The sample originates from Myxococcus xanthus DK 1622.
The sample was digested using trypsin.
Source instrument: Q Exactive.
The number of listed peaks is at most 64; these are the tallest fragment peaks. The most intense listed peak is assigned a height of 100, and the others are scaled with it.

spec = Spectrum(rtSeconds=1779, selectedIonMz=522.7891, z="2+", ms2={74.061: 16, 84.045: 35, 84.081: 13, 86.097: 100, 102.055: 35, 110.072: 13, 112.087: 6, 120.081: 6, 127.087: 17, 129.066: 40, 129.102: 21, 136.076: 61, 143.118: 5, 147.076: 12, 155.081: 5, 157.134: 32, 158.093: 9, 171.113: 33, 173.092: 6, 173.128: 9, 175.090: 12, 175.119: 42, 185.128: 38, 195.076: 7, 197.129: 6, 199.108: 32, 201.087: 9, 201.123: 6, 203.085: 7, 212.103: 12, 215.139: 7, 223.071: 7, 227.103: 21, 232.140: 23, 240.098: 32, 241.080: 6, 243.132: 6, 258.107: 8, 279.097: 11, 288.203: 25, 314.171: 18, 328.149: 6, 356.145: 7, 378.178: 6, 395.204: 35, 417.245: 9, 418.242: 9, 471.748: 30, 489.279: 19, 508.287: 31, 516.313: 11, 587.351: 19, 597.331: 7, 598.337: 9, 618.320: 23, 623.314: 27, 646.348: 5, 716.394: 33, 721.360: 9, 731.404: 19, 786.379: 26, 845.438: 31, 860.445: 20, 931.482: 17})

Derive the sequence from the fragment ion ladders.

With m/z 522.7891 and charge 2+, the precursor has a neutral mass of 1043.564 Da.

y ions, from the C-terminus, starting at water plus a proton (19.018):
y1 175.119: +156.101 = R
y 418.242: +243.123 = a gap that may be D + K, or R + S (this step gives no order)
y 489.279: +71.037 = A
y 618.320: +129.041 = E
y 731.404: +113.084 = L/I
y 860.445: +129.041 = E
y 931.482: +71.037 = A
MH+ exceeds the last y ion by 113.09, corresponding to L/I

The b series goes from the N-terminus, and its starting value is a proton (1.007):
b2 185.128: +184.121 = a gap that may be A + L/I (this step gives no order)
b3 314.171: +129.043 = E

Combined: LAELEA[243.123 Da]R. These steps give only the mass of each gap. Leu and Ile weigh the same, so both are written L.

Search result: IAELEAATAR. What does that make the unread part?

The gap of 243.123 is ATA, calculated 243.122.
Total: 1043.561 Da calculated, 1043.564 Da from the precursor.

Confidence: 99%
Assignments:
- y1, 175.119
- y4, 418.242
- y5, 489.279
- y6, 618.320
- y7, 731.404
- y8, 860.445
- y9, 931.482
- b2, 185.128
- b3, 314.171
- y1-NH3, 158.093
- a2, 157.134
- imm. T, 74.061
- imm. E-H2O, 84.045
- imm. L/I, 86.097
- imm. E, 102.055
- imm. R-NH3, 112.087
Apparently also in the isolation window: TPEEAVELR, 2+, precursor 522.27. Ions: b2 199.108, y2 288.203, b3 328.149, y3 417.245, y4 516.313, y5 587.351, y6 716.394, y7 845.438